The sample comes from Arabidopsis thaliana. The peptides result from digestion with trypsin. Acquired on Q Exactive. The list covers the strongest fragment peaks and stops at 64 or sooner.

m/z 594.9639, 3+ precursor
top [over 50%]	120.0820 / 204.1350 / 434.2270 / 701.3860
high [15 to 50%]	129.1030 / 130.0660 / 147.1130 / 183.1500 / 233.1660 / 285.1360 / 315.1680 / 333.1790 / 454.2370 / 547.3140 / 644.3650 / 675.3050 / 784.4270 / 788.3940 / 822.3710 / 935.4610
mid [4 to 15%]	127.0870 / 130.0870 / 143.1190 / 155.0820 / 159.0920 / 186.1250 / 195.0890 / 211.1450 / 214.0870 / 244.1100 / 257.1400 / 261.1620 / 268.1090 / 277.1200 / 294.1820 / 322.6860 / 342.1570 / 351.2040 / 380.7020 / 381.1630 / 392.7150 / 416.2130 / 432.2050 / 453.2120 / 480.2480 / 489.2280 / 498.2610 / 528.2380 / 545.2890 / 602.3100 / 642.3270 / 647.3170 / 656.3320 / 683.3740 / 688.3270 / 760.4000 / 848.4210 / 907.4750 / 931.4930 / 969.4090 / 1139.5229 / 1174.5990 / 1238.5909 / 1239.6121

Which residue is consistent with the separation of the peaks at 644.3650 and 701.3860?
A residue mass of 57.0215, that of glycine (G), matches the observed gap of 57.0210.

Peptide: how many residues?
Its length is 15 residues.

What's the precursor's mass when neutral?
A neutral mass of 1781.870 Da follows from (m/z − 1.00728) × 3.

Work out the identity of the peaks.
imm(F) 120.0820
y7 701.3860
y4 434.2270
y2 204.1350
y6 644.3650
a2 233.1660
int(FH) 285.1360
y1-H2O 129.1030
b6 788.3940
b7 935.4610
y3-H2O 315.1680
y3 333.1790
y5 547.3140
int(PL-CO) 183.1500
y8-CH4SO 784.4270
y1 147.1130
y1-NH3 130.0870
a6 760.4000
int(FFH) 432.2050
y6++ 322.6860
y11-CH4SO 1174.5990
y8 848.4210
b5 602.3100
int(GP) 155.0820
b2 261.1620
y12-CH4SO++ 656.3320
int(FHGW) 528.2380
y11 1238.5909
y2-H2O 186.1250
int(FHG) 342.1570
y12++ 688.3270
int(HG) 195.0890
imm(W) 159.0920
y7-H2O 683.3740
int(GP-CO) 127.0870
y9-CH4SO 931.4930
int(PL) 211.1450
int(FH-CO) 257.1400
int(PLTEG) 498.2610
b9 1139.5229
b4 545.2890
int(FFHG) 489.2280
y4-H2O 416.2130
int(GW) 244.1100

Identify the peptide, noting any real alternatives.
IFFHGWFM(ox)GPLTEGK
Assignment confidence: 99%

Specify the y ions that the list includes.
y1, y2, y3, y4, y5, y6, y7, y8, y11 and y12.